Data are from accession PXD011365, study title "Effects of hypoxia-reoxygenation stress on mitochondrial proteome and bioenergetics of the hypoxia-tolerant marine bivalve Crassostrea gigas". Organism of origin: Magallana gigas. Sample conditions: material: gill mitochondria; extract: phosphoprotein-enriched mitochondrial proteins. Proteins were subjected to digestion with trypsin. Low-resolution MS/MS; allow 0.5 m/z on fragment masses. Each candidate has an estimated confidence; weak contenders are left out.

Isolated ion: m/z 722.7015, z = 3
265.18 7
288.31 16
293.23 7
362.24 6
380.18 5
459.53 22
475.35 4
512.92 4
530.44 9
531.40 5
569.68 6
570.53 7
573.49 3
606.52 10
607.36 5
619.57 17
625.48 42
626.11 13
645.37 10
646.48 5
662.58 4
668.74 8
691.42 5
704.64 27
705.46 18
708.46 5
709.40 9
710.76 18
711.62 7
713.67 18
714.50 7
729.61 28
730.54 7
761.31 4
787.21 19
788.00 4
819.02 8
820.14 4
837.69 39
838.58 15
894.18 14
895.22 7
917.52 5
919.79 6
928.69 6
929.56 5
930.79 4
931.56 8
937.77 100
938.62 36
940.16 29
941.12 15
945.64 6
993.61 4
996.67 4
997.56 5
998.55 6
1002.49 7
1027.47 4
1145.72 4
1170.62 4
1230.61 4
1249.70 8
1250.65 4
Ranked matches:
  YESLTDPSKLDSGKDLEIR, probability 0.99
Bond coverage: 11 of 18; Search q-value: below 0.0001; Measured neutral mass: 2165.083 Da
Fragment ions:
265.18  a2
288.31  y2
293.23  b2
362.24  b3-18
380.18  b3
459.53  y8^2
475.35  b4-18
530.44  y4
573.49  y10^2
625.48  b11^2
645.37  y5
646.48  y5 isotope
691.42  b6-18
709.40  b6
729.61  y13^2
787.21  y14^2
819.02  b15^2
837.69  y15^2
894.18  y16^2
917.52  y8
937.77  y17^2
940.16  b17^2
996.67  b18^2
1145.72  y10
1249.70  b11
1250.65  b11 isotope